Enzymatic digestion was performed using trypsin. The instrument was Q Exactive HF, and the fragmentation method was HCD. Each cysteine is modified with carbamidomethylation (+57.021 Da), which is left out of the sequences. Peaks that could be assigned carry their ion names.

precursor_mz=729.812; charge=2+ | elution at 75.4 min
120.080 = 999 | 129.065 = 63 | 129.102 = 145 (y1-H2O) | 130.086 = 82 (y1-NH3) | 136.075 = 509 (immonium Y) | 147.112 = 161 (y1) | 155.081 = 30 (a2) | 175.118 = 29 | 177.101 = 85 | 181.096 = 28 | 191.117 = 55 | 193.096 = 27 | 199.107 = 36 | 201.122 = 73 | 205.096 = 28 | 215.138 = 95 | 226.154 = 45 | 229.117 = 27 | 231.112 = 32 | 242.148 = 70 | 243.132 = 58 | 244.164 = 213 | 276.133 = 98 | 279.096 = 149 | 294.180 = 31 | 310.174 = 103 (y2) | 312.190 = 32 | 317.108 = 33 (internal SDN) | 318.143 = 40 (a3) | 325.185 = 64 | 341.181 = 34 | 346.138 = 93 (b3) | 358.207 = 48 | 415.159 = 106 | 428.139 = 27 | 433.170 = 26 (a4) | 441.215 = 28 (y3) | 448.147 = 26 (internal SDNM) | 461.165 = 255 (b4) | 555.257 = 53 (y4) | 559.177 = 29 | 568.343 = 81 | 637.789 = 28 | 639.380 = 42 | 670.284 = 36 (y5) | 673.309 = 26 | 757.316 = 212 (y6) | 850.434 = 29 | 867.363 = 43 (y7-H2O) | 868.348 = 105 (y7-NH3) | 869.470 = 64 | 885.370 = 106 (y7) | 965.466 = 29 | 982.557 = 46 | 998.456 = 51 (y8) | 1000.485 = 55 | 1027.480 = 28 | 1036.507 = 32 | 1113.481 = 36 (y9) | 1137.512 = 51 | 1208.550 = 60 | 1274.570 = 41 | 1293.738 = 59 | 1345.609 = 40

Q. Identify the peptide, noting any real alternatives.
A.
1. [Gln->pyro-Glu]-QAYDLQSDNMYK, 99%

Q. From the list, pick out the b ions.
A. b3 and b4.